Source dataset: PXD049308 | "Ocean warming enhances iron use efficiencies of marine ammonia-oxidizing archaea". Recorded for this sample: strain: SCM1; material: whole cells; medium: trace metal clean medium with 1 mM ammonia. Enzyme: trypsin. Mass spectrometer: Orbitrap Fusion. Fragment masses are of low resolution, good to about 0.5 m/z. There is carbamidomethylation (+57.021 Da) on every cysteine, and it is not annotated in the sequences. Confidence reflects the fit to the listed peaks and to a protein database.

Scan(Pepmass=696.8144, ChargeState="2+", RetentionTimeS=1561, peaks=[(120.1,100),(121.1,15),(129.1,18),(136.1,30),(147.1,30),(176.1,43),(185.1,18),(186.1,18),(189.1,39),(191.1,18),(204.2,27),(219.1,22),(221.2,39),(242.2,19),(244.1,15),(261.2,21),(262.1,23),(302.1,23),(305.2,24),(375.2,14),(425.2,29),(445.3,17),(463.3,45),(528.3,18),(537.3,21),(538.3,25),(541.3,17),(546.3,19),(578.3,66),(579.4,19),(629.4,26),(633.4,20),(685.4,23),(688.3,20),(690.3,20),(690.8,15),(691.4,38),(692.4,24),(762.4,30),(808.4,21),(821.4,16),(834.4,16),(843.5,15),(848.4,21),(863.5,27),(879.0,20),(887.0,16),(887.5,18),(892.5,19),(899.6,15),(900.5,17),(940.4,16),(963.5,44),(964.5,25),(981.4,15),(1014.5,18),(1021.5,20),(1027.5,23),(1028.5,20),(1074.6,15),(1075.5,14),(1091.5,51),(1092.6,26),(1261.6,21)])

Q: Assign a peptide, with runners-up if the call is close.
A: MGIQDYM(ox)LYDK, 99%

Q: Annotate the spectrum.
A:
- y8, 1091.5
- y7, 963.5
- b2, 189.1
- y1, 147.1
- immonium Y, 136.1
- y3, 425.2
- y8 M+1, 1092.6
- y7 M+1, 964.5
- y4, 538.3
- y2, 262.1
- y5, 685.4
- b3, 302.1
- y10, 1261.6
- y6, 848.4
- b6-H2O, 690.3
- y8++, 546.3
- y1-H2O, 129.1
- b5-NH3, 528.3
- y2-H2O, 244.1

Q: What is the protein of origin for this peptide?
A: Iron-containing alcohol dehydrogenase (Nmar_1110, A9A4M8), residues 44 to 54.

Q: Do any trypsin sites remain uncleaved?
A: It has none.

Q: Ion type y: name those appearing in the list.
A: y1, y2, y3, y4, y5, y6, y7, y8 and y10.